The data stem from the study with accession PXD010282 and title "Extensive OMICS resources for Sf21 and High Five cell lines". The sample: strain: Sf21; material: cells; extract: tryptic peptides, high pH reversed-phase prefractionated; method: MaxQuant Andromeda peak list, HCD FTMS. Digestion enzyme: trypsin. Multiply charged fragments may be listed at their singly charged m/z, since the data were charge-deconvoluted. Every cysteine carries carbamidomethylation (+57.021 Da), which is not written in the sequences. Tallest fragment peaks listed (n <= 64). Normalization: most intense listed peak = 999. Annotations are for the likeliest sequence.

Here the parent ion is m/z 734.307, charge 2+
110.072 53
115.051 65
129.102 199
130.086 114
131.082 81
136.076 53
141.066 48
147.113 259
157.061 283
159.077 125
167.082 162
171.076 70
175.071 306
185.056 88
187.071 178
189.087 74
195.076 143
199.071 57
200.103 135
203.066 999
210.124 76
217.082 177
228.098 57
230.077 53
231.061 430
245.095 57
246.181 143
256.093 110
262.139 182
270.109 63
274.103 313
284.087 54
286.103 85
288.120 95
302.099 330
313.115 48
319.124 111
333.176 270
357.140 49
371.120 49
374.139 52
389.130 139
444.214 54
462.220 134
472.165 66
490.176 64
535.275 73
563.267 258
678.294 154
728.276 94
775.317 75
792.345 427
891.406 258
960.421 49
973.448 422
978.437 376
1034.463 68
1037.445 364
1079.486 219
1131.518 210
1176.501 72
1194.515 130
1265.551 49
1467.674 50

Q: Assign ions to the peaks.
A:
y1+ +K 147.113
y2+ +D 262.139
y3+ +A 333.176
y4+ +E 462.220
y5+ +T 563.267
y6+ +D 678.294
y8+ +VN 891.406
y9+ +S 978.437
y10+ +T 1079.486
y11+ +D 1194.515
y12+ +A 1265.551
b2+ +SD 203.066
b3+ +A 274.103
b4+ +D 389.130
b5+ +T 490.176
y1-H2O+ 129.102
y1-NH3+ 130.086
y4-H2O+ 444.214
y7-NH3+ 775.317
y9-H2O+ 960.421
y11-H2O+ 1176.501
b2-H2O+ 185.056
b3-H2O+ 256.093
b4-H2O+ 371.120
b5-H2O+ 472.165
a2+ 175.071
internal DA-CO 159.077
internal TS-H2O 171.076
internal DA 187.071
internal TS 189.087
internal DT-H2O 199.071
internal DT 217.082
internal ND 230.077
internal ADT-H2O 270.109
internal ADT 288.120
internal DAD 302.099

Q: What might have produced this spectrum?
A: SDADTSVNDTEADK
Confidence: almost certain